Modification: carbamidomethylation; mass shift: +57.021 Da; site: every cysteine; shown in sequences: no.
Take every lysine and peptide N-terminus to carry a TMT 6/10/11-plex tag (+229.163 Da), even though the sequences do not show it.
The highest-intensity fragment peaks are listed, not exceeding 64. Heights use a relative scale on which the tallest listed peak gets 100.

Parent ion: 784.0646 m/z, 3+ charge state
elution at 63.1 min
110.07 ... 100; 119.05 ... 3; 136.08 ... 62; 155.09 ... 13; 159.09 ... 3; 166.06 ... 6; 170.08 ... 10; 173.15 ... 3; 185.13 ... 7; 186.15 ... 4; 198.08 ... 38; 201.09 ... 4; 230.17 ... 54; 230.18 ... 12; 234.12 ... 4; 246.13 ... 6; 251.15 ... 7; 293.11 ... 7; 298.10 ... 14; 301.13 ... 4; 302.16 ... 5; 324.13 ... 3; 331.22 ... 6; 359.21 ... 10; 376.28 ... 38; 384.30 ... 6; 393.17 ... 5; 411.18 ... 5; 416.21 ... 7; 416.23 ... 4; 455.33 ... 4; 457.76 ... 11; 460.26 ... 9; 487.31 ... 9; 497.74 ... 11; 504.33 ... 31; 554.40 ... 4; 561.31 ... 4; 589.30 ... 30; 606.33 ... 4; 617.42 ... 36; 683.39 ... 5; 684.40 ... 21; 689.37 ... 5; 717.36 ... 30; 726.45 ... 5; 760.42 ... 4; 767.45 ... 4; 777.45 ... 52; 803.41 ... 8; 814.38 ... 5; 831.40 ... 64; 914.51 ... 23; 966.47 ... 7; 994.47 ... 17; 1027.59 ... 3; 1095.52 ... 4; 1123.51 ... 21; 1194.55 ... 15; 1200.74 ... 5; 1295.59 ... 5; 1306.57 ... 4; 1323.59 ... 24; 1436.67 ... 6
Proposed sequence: ETEQNYEAEIHCLQK
How sure: near certain, 99%
Other candidates: n/a
Calculated monoisotopic mass: 2349.1677 Da
Error: +1.8 ppm
Matched intensity: 78%
Cleavages seen: 14 of 14
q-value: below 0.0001
From protein: A-kinase anchor protein 9 (AKAP9, Q99996)
Taxon: Homo sapiens
Measured neutral mass: 2349.172 Da
Stretches of unproven order: none
Explained peaks:
imm(H)	110.07
b5	831.40
imm(Y)	136.08
intact tag	230.17
y4	777.45
y1	376.28
y3	617.42
y2	504.33
b3	589.30
b4	717.36
b9	1323.59
y5	914.51
b7	1123.51
b6	994.47
b8	1194.55
internal HC	298.10
y5++	457.76
b1	359.21
b2	460.26
y2-NH3	487.31
a5	803.41
a6	966.47
internal IH	251.15
internal YE	293.11
b10	1436.67
a1	331.22
internal IHC	411.18
a4	689.37
a9	1295.59
b5-NH3	814.38
internal EA	201.09
a3	561.31
a7	1095.52
b9-NH3	1306.57
y4-NH3	760.42
y6	1027.59

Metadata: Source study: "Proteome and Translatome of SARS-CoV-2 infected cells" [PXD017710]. Biological source: Homo sapiens. Methanol/chloroform precipitation, urea lysis, LysC/trypsin digestion, C18 SepPak desalting, TMT labelling, pooling, high-pH reversed-phase fractionation (8 fractions); Q Exactive HF. Recorded for this sample: run type: fraction series; material: cells; fraction: 2. For digestion, trypsin was used. Instrument: Q Exactive HF; fragmentation: HCD.